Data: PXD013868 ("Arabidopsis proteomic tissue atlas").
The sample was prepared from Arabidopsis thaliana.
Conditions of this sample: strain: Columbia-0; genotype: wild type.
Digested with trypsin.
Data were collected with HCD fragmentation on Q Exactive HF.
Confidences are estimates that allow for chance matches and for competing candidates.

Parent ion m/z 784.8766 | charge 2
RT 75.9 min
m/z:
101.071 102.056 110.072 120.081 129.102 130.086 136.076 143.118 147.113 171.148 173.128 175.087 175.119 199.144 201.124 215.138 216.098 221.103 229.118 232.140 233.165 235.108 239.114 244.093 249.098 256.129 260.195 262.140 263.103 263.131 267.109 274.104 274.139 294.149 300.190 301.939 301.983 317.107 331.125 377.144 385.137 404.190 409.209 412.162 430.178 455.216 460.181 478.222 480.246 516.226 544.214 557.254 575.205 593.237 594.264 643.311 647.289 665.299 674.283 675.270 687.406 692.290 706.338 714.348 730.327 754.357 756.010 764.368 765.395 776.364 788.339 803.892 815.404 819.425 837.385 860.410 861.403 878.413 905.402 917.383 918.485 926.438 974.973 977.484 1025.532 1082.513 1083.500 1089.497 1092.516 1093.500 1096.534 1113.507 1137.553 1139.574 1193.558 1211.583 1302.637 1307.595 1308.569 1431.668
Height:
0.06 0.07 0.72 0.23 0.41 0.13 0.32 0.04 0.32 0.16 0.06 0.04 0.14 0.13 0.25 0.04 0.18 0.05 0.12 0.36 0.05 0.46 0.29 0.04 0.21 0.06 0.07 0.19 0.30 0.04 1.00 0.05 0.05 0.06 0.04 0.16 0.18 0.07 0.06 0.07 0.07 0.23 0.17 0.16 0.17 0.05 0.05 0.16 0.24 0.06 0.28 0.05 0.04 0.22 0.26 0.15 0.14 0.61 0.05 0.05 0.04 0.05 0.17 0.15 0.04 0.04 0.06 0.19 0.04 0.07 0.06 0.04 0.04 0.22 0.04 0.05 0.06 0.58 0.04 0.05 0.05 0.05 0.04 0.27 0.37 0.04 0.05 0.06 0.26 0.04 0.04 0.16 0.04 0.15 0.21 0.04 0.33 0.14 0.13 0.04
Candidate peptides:
1. HEYNPLTAYAFDK | confident, 99%
Molecular formula: C73H101N17O22 | Theoretical neutral mass: 1567.7307 Da | Precursor mass error: +5.1 ppm | Share of listed intensity explained: 47% | Bond coverage: 11 of 12 | Observed mass: 1567.739 Da
Marked peaks:
y1: 147.113
y2: 262.140
y3: 409.209
y4: 480.246
y5: 643.311
y6: 714.348
y9: 1025.532
y10: 1139.574
y11: 1302.637
y12: 1431.668
b2: 267.109
b4: 544.214
b6: 754.357
b8: 926.438
b9: 1089.497
b11: 1307.595
y1-H2O: 129.102
y1-NH3: 130.086
b2-H2O: 249.098
b3-H2O: 412.162
b7-H2O: 837.385
a2: 239.114
precursor-NH3++: 776.364
internal LT: 215.138
internal AY: 235.108
internal FD: 263.103
Imm-E: 102.056
Imm-H: 110.072
Imm-F: 120.081
Imm-Y: 136.076